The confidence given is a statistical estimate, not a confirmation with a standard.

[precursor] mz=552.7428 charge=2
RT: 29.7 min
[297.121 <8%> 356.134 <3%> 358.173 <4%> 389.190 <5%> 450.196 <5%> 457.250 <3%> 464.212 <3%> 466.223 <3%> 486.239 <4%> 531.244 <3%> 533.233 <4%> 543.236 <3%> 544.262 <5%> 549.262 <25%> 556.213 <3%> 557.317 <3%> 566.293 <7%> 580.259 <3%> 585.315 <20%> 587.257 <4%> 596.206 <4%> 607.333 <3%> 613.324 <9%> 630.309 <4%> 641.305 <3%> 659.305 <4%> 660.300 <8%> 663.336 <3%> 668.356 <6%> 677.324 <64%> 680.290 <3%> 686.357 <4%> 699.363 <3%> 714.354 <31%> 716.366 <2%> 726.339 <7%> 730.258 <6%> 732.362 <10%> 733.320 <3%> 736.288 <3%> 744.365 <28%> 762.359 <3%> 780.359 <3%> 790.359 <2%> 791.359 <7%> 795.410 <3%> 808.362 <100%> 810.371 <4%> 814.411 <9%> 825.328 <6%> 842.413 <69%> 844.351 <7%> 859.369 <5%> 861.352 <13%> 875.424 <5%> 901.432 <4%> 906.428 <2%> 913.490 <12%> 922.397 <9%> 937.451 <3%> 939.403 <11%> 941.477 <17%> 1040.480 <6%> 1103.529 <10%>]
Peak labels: [(297.121, "y(2) +MF"), (556.213, "y(4) +QM"), (450.196, "b(4)"), (549.262, "b(5) +V"), (677.324, "b(6) +Q"), (808.362, "b(7) +M"), (939.403, "b(8) +M"), (531.244, "b(5)-H2O"), (613.324, "b(6)-CH4SO"), (659.305, "b(6)-H2O"), (660.300, "b(6)-NH3"), (744.365, "b(7)-CH4SO"), (790.359, "b(7)-H2O"), (791.359, "b(7)-NH3"), (922.397, "b(8)-NH3"), (780.359, "a(7)")]
Likeliest peptide: KM[Oxidation]SSVQMMF, probability 99%
Formula: C46H77N11O14S3; Calculated mass: 1103.4814 Da; Error: -9.3 ppm; Intensity explained: 45%; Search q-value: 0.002; Protein match: Adenosine 3'-phospho 5'-phosphosulfate transporter 1 (SLC35B2, Q8TB61); Protein's organism: Homo sapiens

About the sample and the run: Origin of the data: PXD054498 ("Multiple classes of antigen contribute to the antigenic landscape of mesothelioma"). The biological source of the sample is Homo sapiens. The sample: material: pleural effusion cells; clinical group: epithelioid malignant pleural mesothelioma; extract: HLA class I peptides (W6/32 immunoprecipitation). A protease was not used on the sample before the peptides were measured. Acquired on Bruker Daltonics timsTOF series.